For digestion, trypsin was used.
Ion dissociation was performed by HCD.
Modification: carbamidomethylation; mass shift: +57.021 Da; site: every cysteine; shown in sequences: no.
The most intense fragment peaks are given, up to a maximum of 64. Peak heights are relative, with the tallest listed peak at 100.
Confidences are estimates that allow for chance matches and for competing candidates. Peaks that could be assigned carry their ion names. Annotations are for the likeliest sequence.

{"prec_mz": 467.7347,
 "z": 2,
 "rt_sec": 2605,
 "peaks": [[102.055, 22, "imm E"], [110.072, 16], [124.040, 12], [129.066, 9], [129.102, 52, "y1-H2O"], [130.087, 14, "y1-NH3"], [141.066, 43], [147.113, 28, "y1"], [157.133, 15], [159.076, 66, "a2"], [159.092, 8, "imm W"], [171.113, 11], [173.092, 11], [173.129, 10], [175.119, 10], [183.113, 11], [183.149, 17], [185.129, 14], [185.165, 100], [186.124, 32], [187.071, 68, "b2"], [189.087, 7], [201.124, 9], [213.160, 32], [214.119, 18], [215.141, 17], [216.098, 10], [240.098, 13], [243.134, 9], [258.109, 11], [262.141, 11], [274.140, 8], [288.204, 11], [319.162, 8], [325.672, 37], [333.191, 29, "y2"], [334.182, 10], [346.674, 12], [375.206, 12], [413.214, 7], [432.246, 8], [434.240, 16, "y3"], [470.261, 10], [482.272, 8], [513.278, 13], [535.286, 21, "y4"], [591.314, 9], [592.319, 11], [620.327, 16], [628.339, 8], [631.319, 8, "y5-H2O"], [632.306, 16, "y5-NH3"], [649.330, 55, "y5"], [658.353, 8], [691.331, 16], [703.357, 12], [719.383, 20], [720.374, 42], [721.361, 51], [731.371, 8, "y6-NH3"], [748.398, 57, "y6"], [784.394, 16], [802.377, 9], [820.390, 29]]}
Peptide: GEVNTTWK [firm, 99%]
Modified residues: none
Molecular formula: C41H63N11O14
Explained intensity: 36%
Bond coverage: 6 of 7
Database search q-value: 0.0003
Precursor neutral mass: 933.455 Da
Order not shown by the fragments: G1-E2